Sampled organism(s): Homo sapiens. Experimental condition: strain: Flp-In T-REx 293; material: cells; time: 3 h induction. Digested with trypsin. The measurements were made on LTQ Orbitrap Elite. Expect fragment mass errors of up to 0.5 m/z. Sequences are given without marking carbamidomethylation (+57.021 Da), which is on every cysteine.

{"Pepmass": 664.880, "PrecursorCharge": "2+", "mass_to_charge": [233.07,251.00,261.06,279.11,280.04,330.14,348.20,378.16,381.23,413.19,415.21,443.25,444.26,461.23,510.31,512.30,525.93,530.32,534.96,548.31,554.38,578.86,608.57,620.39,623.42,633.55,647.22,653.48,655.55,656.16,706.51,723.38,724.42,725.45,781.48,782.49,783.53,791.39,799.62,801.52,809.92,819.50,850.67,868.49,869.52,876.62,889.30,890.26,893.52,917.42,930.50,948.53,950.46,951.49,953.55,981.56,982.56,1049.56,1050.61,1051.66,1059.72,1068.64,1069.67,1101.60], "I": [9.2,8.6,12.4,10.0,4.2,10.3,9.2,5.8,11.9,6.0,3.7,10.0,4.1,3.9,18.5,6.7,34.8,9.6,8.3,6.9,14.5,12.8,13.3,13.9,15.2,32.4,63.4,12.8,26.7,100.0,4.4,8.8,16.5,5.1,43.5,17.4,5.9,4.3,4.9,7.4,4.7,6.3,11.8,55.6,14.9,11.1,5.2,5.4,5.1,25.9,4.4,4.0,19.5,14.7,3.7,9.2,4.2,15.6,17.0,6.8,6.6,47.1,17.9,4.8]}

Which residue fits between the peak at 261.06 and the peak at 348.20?
gap=87.14; residue=serine (S); residue mass=87.03

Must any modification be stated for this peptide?
Affirmative: a heavy SILAC label on R12.

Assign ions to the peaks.
233.07 = a2, 261.06 = b2, 330.14 = b3-18, 348.20 = b3, 381.23 = y3, 443.25 = b4-18, 461.23 = b4, 510.31 = y4, 525.93 = y10-18^2+, 530.32 = b5-18, 534.96 = y10^2+, 548.31 = b5, 608.57 = y11^2+, 623.42 = y5, 656.16 = prec-18^2+, 724.42 = y6, 725.45 = y6 isotope, 781.48 = y7, 782.49 = y7 isotope, 791.39 = a8, 801.52 = b8-18, 819.50 = b8, 868.49 = y8, 869.52 = y8 isotope, 930.50 = b9-18, 948.53 = b9, 981.56 = y9, 982.56 = y9 isotope, 1049.56 = b10, 1050.61 = y10-18, 1068.64 = y10, 1069.67 = y10 isotope

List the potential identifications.
IFSLSGTLETVR(+6) [secure]

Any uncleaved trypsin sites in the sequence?
No missed cleavages.

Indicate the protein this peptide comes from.
Polymerase delta-interacting protein 2 (POLDIP2, Q9Y2S7), residues 286 to 297.

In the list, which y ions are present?
y3, y4, y5, y6, y7, y8, y9, y10 and y11.

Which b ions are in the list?
b2, b3, b4, b5, b8, b9 and b10.